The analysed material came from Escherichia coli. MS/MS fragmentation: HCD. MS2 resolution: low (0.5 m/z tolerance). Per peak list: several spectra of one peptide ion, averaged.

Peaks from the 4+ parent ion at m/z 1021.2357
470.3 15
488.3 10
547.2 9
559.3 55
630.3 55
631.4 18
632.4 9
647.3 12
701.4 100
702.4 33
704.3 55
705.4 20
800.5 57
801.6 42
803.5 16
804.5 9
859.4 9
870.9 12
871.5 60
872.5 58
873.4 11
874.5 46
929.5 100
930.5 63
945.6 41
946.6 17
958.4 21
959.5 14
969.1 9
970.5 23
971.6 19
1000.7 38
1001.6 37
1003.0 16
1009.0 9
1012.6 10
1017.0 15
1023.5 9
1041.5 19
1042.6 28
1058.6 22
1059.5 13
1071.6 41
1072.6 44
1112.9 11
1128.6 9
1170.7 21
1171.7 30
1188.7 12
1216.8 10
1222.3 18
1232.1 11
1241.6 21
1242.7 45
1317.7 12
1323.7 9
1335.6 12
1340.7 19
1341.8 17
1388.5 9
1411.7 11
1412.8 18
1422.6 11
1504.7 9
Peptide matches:
1. EDKEDEIVTEEANSNTEEGLTQLATNYIAAVGGTDNLK (0.90)
Modified residues: none | Calculated mass: 4080.9135 Da | Protein's organism: Escherichia coli | Residues whose order the peaks leave open: E1-I7, T9-E10, E11-A12, N13-A24, N26-Y27, G33-K38
Peak identities: 630.3 -> y6-NH3+, 704.3 -> y7+, 874.5 -> y9+, 945.6 -> y10+, 1058.6 -> y11+, 958.4 -> b8+, 705.4 -> y7+ isotope, 1041.5 -> b9-H2O+ or y11-NH3+, 631.4 -> y6-NH3+ isotope, 946.6 -> y10+ isotope, 803.5 -> y8+, 1017.0 -> prec-H2O++++, 959.5 -> b8+ isotope, 1188.7 -> b10+, 647.3 -> y6+, 1335.6 -> y13+, 1317.7 -> y13-H2O+ or b11+, 804.5 -> y8+ isotope, 859.4 -> b7+, 1323.7 -> b24++, 1388.5 -> b12+